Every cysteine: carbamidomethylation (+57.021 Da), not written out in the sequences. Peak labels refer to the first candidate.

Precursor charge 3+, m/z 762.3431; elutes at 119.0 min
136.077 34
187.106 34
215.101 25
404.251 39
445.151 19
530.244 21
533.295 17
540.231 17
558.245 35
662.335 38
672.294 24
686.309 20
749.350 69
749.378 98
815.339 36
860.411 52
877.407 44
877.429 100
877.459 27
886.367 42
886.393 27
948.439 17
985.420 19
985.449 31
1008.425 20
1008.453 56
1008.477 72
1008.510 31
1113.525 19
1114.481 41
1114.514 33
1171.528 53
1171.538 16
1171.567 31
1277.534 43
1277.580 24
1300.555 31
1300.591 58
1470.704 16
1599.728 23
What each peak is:
mz,ion
404.251,y4
533.295,y5
662.335,y6
749.378,y7
877.429,y8
1008.477,y9
1171.528,y10
1300.555,y11
1470.704,y13
1599.728,y14
215.101,b2
445.151,b4
558.245,b5
686.309,b6
815.339,b7
886.367,b8
985.449,b9
1114.481,b10
1277.534,b11
860.411,y8-NH3
540.231,b5-H2O
187.106,a2
530.244,a5
136.077,Y immonium
Call: DVDDLQEAVEYMQSEESGLK
Confidence in the match: 0.99
Formula: C95H149N23O40S; Precursor error: +1.0 ppm; Intensity explained: 65%; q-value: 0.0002; Observed mass: 2284.007 Da; Order not shown by the fragments: D1-V2, S17-K20

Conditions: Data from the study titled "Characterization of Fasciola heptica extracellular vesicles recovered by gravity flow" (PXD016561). Sample from Fasciola hepatica. Proteolysis was carried out with trypsin.